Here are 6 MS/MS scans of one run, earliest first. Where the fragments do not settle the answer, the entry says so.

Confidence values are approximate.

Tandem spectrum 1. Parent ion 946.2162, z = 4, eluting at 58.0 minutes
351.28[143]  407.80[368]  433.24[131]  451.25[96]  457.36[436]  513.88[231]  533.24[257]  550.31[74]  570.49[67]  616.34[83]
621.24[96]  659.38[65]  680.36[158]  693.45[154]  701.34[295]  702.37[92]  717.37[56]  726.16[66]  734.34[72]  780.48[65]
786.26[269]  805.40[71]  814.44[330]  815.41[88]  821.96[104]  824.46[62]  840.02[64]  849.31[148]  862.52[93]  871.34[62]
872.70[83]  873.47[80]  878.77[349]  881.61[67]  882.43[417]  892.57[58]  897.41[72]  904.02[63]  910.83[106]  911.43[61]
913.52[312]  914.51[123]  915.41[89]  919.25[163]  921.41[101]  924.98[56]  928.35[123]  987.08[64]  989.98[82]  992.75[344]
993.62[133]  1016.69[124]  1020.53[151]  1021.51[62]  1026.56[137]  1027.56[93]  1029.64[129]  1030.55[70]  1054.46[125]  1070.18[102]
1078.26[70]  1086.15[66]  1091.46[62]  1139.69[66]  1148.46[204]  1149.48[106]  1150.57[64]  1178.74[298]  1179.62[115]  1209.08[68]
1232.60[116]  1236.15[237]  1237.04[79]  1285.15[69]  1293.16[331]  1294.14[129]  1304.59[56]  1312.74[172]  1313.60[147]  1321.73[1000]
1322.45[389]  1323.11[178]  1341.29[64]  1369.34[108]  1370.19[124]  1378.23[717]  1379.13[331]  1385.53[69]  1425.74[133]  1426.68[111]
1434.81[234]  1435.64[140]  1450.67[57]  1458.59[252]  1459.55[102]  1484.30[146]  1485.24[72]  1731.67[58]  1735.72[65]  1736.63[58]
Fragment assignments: 550.31 = y4 | 621.24 = y5 | 734.34 = y6 | 805.40 = y7 | 1020.53 = y9 | 1091.46 = y10 | 1148.46 = y11 | 821.96 = y15++ | 1029.64 = y18++ | 1086.15 = y19++ | 786.26 = y21+++ | 1293.16 = y23++ | 1321.73 = y24++ | 1378.23 = y25++ | 919.25 = y25+++ | 1434.81 = y26++ | 1484.30 = y27++ | 989.98 = y27+++ | 533.24 = b2 | 701.34 = b4 | 351.28 = b4++ | 814.44 = b5 | 407.80 = b5++ | 913.52 = b6 | 457.36 = b6++ | 1026.56 = b7 | 513.88 = b7++ | 1139.69 = b8 | 1425.74 = b11 | 1070.18 = b17++ | 921.41 = b23+++ | 992.75 = b25+++ | 1016.69 = b26+++ | 1054.46 = b27+++ | 717.37 = y6-NH3 | 1312.74 = y24-H2O++ | 862.52 = y23+++ or b14++ | 1178.74 = y21++ or b9-H2O | 702.37 = b4 isotope | 815.41 = b5 isotope | 914.51 = b6 isotope | 1021.51 = y9 isotope | 1027.56 = b7 isotope | 1149.48 = y11 isotope | 1426.68 = b11 isotope
Possible identities: {"(tmtpro)-NNPAIVIIGN(deam)NGQIHYDHQNDGASQALASC(cam)QR selected as M+1": 0.80}

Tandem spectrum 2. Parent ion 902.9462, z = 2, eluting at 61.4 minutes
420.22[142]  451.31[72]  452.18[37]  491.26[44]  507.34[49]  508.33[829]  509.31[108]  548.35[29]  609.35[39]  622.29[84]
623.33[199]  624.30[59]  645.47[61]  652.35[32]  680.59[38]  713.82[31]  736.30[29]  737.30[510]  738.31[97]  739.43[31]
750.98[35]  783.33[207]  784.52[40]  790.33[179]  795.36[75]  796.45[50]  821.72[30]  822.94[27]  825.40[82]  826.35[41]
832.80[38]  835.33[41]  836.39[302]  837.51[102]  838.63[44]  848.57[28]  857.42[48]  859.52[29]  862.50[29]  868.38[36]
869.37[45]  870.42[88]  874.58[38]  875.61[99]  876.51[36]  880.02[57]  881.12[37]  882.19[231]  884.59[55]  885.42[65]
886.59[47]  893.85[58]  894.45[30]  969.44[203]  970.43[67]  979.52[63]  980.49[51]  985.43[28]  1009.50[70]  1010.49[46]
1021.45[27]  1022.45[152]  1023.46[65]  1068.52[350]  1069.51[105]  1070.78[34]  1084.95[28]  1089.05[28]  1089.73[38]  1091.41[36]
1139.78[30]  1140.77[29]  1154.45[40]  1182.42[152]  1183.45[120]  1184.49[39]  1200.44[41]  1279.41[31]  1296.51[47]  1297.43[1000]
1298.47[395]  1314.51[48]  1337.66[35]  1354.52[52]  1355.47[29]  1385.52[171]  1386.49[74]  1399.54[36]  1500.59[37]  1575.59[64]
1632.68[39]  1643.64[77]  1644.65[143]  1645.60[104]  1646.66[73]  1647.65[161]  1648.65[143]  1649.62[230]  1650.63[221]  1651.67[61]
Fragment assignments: 451.31 = y1 | 508.33 = y2 | 623.33 = y3 | 783.33 = y4 | 969.44 = y5 | 1068.52 = y6 | 1314.51 = y8 | 1385.52 = y9 | 420.22 = b1 | 622.29 = b3 | 737.30 = b4 | 836.39 = b5 | 1022.45 = b6 | 1182.42 = b7 | 1297.43 = b8 | 1354.52 = b9 | 1296.51 = y8-H2O | 1279.41 = b8-H2O | 1154.45 = a7 | 509.31 = y2 isotope | 624.30 = y3 isotope | 738.31 = b4 isotope | 784.52 = y4 isotope | 837.51 = b5 isotope | 970.43 = y5 isotope | 1023.46 = b6 isotope | 1069.51 = y6 isotope | 1298.47 = b8 isotope | 1355.47 = b9 isotope | 1386.49 = y9 isotope
Possible identities: {"(tmtpro)-DAMDVWC(cam)N(deam)GK(tmtpro)": 0.99}
Error: -0.1 ppm | Explained intensity: 57% | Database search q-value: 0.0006

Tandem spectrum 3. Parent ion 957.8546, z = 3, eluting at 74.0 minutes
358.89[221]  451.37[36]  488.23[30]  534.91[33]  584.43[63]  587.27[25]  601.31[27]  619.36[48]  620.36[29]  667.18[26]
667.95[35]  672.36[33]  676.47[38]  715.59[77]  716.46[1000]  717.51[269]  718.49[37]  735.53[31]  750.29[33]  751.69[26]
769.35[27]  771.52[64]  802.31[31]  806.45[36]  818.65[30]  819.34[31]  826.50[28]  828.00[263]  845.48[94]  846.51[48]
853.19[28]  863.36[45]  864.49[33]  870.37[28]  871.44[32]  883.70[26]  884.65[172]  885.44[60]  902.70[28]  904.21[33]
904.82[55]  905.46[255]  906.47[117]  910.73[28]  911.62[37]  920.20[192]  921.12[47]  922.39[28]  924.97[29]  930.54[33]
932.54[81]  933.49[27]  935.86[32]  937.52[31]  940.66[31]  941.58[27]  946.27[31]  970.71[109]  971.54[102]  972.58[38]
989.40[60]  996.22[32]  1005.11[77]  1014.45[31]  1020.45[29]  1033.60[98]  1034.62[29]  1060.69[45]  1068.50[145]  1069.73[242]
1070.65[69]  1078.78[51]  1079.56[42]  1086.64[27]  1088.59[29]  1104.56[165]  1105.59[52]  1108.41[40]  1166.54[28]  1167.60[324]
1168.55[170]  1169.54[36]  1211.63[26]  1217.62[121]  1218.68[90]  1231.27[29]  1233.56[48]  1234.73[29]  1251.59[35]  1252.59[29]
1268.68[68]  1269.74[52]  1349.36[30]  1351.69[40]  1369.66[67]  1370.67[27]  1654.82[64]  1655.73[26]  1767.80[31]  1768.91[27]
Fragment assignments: 451.37 = y1 | 619.36 = y3 | 716.46 = y4 | 358.89 = y4++ | 845.48 = y5 | 932.54 = y6 | 1033.60 = y7 | 1104.56 = y8 | 1217.62 = y9 | 806.45 = b5 | 905.46 = b6 | 1068.50 = b7 | 1167.60 = b8 | 1268.68 = b9 | 1369.66 = b10 | 1654.82 = b13 | 828.00 = b13++ | 884.65 = b14++ | 920.20 = b15++ | 970.71 = b16++ | 1351.69 = b10-H2O | 717.51 = y4 isotope | 846.51 = y5 isotope | 906.47 = b6 isotope | 933.49 = y6 isotope | 1034.62 = y7 isotope | 1105.59 = y8 isotope | 1168.55 = b8 isotope | 1218.68 = y9 isotope | 1269.74 = b9 isotope | 1370.67 = b10 isotope | 1655.73 = b13 isotope
Possible identities: {"(tmtpro)-SDIDAVYVTTN(deam)GIIATSEPPAK(tmtpro)": 0.90}
Error: +0.3 ppm | Explained intensity: 62% | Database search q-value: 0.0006

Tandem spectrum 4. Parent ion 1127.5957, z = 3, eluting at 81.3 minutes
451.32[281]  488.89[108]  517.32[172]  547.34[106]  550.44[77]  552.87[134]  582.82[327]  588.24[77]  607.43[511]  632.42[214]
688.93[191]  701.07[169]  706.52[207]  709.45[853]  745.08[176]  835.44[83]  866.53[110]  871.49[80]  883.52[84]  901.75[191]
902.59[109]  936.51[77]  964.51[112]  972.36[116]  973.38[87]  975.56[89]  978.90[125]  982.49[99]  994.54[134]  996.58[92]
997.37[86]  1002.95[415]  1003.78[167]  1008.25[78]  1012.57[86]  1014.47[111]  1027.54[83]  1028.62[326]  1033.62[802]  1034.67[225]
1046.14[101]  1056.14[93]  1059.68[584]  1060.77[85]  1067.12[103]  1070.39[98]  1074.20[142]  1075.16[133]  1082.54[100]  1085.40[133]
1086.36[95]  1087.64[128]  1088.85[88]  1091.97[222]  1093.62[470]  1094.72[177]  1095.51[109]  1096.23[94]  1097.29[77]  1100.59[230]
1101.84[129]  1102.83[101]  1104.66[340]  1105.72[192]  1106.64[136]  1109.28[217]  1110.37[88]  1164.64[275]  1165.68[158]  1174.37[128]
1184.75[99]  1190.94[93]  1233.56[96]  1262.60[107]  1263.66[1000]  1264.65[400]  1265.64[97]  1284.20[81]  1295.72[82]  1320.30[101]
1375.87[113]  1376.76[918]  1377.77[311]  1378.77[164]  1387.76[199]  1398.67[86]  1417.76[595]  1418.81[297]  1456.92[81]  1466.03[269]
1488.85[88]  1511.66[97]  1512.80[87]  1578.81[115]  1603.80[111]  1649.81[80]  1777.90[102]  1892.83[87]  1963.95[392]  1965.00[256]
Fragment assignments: 451.32 = y1 | 550.44 = y2 | 607.43 = y3 | 706.52 = y4 | 835.44 = y5 | 1033.62 = y7 | 1104.66 = y8 | 552.87 = y8++ | 1233.56 = y9 | 1417.76 = y11 | 709.45 = y11++ | 1488.85 = y12 | 745.08 = y12++ | 1603.80 = y13 | 866.53 = y14++ | 1002.95 = y17++ | 1059.68 = y18++ | 1109.28 = y19++ | 1375.87 = y24++ | 994.54 = b7 | 1093.62 = b8 | 1164.64 = b9 | 582.82 = b9++ | 1263.66 = b10 | 1376.76 = b11 | 1578.81 = b13 | 1649.81 = b14 | 1777.90 = b15 | 1963.95 = b17 | 982.49 = b17++ | 1387.76 = b25++ | 1466.03 = b27++ | 1087.64 = y8-NH3 | 1456.92 = b27-H2O++ | 1034.67 = y7 isotope | 1094.72 = b8 isotope | 1105.72 = y8 isotope | 1165.68 = b9 isotope | 1264.65 = b10 isotope | 1377.77 = b11 isotope | 1418.81 = y11 isotope | 1965.00 = b17 isotope
Possible identities: {"(tmtpro)-GDGPYSLVAVIN(deam)SAQDAPSEAPTEVGVK(tmtpro)": 0.90}
Error: +0.2 ppm | Explained intensity: 65% | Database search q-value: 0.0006

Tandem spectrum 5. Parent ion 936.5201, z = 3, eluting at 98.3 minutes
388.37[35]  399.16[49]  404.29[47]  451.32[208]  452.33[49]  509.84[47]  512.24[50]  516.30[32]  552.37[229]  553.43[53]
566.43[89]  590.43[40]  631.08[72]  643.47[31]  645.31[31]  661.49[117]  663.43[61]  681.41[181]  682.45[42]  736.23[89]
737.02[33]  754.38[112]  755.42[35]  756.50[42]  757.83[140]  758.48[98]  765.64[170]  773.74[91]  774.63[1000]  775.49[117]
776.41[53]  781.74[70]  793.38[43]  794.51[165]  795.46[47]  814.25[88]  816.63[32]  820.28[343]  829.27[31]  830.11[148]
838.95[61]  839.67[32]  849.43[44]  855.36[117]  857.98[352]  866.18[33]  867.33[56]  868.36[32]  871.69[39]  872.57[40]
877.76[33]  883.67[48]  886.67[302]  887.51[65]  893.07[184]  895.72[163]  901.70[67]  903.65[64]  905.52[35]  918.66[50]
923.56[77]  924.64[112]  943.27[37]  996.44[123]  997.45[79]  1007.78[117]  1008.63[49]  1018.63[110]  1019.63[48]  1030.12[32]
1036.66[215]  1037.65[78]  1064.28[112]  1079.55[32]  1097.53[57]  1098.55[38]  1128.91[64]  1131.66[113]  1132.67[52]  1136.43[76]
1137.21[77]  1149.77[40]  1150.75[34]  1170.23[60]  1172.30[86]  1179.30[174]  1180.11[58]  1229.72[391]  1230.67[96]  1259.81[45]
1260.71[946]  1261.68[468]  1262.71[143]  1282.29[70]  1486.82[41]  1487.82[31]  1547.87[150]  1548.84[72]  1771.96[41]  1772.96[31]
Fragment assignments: 451.32 = y1 | 552.37 = y2 | 681.41 = y3 | 794.51 = y4 | 923.56 = y5 | 1036.66 = y6 | 1149.77 = y7 | 1547.87 = y11 | 774.63 = y11++ | 838.95 = y12++ | 895.72 = y13++ | 404.29 = b1 | 590.43 = b3 | 903.65 = b6 | 1018.63 = b7 | 1131.66 = b8 | 1260.71 = b9 | 1486.82 = b11 | 1771.96 = b14 | 886.67 = b14++ | 1007.78 = b16++ | 1064.28 = b17++ | 1179.30 = b19++ | 663.43 = y3-H2O | 905.52 = y5-H2O | 765.64 = y11-H2O++ | 643.47 = b4-H2O | 756.50 = b5-H2O | 566.43 = b8++ or y7-H2O++ | 661.49 = b4 or y9++ | 830.11 = b13++ or y12-H2O++ | 452.33 = y1 isotope | 553.43 = y2 isotope | 682.45 = y3 isotope | 795.46 = y4 isotope | 1037.65 = y6 isotope | 1150.75 = y7 isotope | 1261.68 = b9 isotope | 1487.82 = b11 isotope | 1548.84 = y11 isotope
Possible identities: {"(tmtpro)-VSVAIEDLEPEN(deam)GILELETK(tmtpro)": 0.90}
Error: +1.3 ppm | Explained intensity: 57% | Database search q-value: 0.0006

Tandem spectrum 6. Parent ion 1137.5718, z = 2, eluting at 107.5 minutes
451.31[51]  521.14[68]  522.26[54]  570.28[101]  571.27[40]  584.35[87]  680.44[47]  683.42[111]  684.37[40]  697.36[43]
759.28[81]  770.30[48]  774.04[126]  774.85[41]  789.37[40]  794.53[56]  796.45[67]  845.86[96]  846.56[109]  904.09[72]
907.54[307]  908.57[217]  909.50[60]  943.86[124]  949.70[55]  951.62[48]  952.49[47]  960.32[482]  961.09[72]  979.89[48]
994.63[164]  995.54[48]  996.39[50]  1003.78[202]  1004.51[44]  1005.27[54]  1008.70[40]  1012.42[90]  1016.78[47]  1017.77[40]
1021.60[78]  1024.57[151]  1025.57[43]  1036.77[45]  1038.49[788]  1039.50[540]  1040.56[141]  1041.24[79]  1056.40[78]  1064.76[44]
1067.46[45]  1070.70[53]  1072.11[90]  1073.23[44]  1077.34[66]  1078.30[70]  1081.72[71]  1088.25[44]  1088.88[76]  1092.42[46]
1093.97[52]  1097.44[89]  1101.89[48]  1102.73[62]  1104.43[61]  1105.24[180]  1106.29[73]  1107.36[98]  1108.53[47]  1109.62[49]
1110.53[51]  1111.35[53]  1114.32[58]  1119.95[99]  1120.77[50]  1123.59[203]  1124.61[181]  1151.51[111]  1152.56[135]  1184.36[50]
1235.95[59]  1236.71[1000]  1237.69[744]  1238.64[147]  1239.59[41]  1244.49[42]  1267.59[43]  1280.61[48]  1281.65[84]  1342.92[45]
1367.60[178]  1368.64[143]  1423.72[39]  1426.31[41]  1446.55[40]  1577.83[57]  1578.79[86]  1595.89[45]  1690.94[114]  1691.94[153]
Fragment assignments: 584.35 = y5 | 697.36 = y6 | 1038.49 = y9 | 1151.51 = y10 | 1280.61 = y11 | 1367.60 = y12 | 680.44 = b3 | 794.53 = b4 | 907.54 = b5 | 994.63 = b6 | 1123.59 = b7 | 1236.71 = b8 | 1577.83 = b11 | 1690.94 = b12 | 451.31 = y4-H2O | 908.57 = b5 isotope | 995.54 = b6 isotope | 1039.50 = y9 isotope | 1124.61 = b7 isotope | 1237.69 = b8 isotope | 1368.64 = y12 isotope
Possible identities: {"(tmtpro)-FEVNISELPDEIDISSY": 0.99}
Error: +0.7 ppm | Explained intensity: 46% | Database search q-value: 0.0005

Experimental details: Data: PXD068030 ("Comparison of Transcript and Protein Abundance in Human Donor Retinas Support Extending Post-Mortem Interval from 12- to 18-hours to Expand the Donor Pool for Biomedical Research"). Derived from Homo sapiens. Retina punches were lysed in SDS/TEAB by bead beating and sonication, then S-Trap trypsin digested and TMTpro 16-plex labelled. The mixture was split into 20 online high-pH fractions, then run on low-pH 140-min RP LC on an Orbitrap Eclipse with SPS-MS3. Sample conditions: material: retina (macular punch inferior to fovea); mixed in multiplex: post-mortem interval 12 h and 18 h, 7 donors; fraction: high pH fraction 22% acetonitrile. Digestion was done with trypsin. Acquisition details: instrument Orbitrap Eclipse, fragmentation CID. Fragment tolerance: 0.5 m/z.